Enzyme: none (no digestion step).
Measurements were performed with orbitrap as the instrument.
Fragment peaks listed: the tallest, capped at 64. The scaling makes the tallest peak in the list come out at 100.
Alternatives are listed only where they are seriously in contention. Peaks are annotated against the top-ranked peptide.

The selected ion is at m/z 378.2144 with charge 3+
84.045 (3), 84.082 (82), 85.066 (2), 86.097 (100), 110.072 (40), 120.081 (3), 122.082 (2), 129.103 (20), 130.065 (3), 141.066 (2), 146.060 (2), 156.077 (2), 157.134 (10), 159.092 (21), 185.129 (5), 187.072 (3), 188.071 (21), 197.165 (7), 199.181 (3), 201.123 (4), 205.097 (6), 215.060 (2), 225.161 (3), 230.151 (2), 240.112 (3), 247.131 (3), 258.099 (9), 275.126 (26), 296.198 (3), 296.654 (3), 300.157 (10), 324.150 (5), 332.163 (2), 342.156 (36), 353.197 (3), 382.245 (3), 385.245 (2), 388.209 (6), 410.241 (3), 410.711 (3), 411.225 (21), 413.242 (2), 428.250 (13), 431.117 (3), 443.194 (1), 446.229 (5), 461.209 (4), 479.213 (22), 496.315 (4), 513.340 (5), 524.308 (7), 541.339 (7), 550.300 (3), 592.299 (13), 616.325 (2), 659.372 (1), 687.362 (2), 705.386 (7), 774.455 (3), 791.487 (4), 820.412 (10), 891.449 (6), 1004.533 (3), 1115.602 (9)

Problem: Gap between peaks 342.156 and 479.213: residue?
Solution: The match is histidine (H): gap 137.057, residue mass 137.059.

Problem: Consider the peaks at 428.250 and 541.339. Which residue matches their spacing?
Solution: The difference is 113.089, which corresponds to leucine or isoleucine (L/I), residue mass 113.084.

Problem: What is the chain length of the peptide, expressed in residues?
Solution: The peptide has 9 residues.

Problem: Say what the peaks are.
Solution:
y1 +W	205.097
y2 +H	342.156
y3 +H	479.213
y3(2+)	240.112
y4 +I	592.299
y4(2+)	296.654
y5 +I	705.386
y5(2+)	353.197
y6 +D	820.412
y6(2+)	410.711
y7 +A	891.449
y7(2+)	446.229
y8 +L	1004.533
b4	428.250
b5 +I	541.339
b7 +IH	791.487
y3-18	461.209
b2-17	225.161
b3-17	296.198
b4-18	410.241
b4-17	411.225
b5-17	524.308
b7-17	774.455
a5	513.340
int. LA-28	157.134
int. LA	185.129
int. AD	187.072
int. HH-28	247.131
int. HH	275.126
int. LAD	300.157
int. IHH	388.209
int. LADI	413.242
immonium K-17	84.082
immonium L/I	86.097
immonium H	110.072
immonium W	159.092

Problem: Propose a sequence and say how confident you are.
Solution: {"KLADIIHHW": "confident, 99%"}

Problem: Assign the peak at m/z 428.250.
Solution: At m/z 428.250: b4, corresponding to the first 4 residues (KLAD), charge 1+.